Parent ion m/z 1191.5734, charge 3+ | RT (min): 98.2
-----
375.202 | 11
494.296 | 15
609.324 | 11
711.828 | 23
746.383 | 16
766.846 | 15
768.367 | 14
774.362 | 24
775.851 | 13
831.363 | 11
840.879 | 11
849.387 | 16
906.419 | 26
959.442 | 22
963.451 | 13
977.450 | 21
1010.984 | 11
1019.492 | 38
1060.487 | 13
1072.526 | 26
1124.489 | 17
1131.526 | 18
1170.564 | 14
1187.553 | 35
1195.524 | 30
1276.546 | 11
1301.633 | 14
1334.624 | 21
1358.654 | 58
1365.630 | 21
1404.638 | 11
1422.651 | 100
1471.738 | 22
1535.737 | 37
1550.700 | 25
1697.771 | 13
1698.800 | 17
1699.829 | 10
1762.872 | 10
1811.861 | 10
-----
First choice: KLDTNSDGQLDFSEFLNLIGGLAM[Oxidation]AC[Carbamidomethyl]HDSFLK [99%]
Calculated mass: 3571.6963 Da; Mass error: +0.6 ppm; From protein: Protein S100-A11 (S100A11, P31949); Residues: 66-97; Species: Homo sapiens; Precursor neutral mass: 3571.698 Da; Stretches of unproven order: K1-D7, G8-Q9, S13-E14, N17-L18, G21-L22, S29-K32
Peak labels:
-----
375.202 | 11 (internal-FLN)
494.296 | 15 (y4)
609.324 | 11 (y5)
711.828 | 23 (y13++)
746.383 | 16 (y6)
766.846 | 15 (b14-H2O++)
768.367 | 14 (y14++)
774.362 | 24 (b7)
775.851 | 13 (b14++)
831.363 | 11 (?)
840.879 | 11 (b15-NH3++)
849.387 | 16 (b15++)
906.419 | 26 (y7)
959.442 | 22 (b9)
963.451 | 13 (?)
977.450 | 21 (y8)
1010.984 | 11 (b18-NH3++)
1019.492 | 38 (b18++)
1060.487 | 13 (y9-CH4SO)
1072.526 | 26 (b10)
1124.489 | 17 (y9)
1131.526 | 18 (y10-CH4SO)
1170.564 | 14 (?)
1187.553 | 35 (b11)
1195.524 | 30 (y10)
1276.546 | 11 (?)
1301.633 | 14 (y12-CH4SO)
1334.624 | 21 (b12)
1358.654 | 58 (y13-CH4SO)
1365.630 | 21 (y12)
1404.638 | 11 (b13-NH3)
1422.651 | 100 (y13)
1471.738 | 22 (y14-CH4SO)
1535.737 | 37 (y14)
1550.700 | 25 (b14)
1697.771 | 13 (b15)
1698.800 | 17 (?)
1699.829 | 10 (?)
1762.872 | 10 (y16)
1811.861 | 10 (?)
-----

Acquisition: Organism: Homo sapiens. Conditions of this sample: time: 7 h; method: label-free. Proteins were digested with trypsin. Fragmentation | HCD.